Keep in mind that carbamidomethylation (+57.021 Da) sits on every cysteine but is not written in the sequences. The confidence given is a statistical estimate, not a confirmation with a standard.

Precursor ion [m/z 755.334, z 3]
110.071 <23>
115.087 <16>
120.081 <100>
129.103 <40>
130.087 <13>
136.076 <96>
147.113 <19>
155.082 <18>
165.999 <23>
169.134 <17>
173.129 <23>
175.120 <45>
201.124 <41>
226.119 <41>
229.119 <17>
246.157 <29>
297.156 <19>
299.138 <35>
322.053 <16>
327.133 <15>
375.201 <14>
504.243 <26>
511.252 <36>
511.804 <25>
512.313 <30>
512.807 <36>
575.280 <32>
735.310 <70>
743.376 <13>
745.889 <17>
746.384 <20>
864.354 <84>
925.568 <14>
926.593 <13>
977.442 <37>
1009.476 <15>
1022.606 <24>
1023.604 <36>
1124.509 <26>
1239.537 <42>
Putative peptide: YYSSEPQAVDFLECAEEAR, very strong, 99%
Modified residues: only the fixed ones
Molecular formula: C98H142N24O36S
Explained intensity: 59%
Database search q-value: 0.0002
Protein: Plasminogen activator inhibitor 2 (SERPINB2, P05120)
Residues whose order the peaks leave open: S3-V9
Assignments:
- 120.081: imm(F)
- 136.076: imm(Y)
- 175.120: y1
- 226.119: int. PQ
- 246.157: y2
- 297.156: int. PQA
- 299.138: a2
- 327.133: b2
- 375.201: y3
- 504.243: y4
- 511.252: int. PQAVD
- 575.280: y5
- 735.310: y6
- 864.354: y7
- 977.442: y8
- 1124.509: y9
- 1239.537: y10

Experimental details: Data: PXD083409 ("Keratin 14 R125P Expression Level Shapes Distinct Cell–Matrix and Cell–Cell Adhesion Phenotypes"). Source species: Homo sapiens. Sample conditions: material: integrin adhesion complexes from keratinocytes; time: 72 h culture; extract: DTBP-crosslinked integrin adhesion complex isolation, in-gel trypsin digestion. Digested with trypsin. Note that the instrument was Q Exactive HF.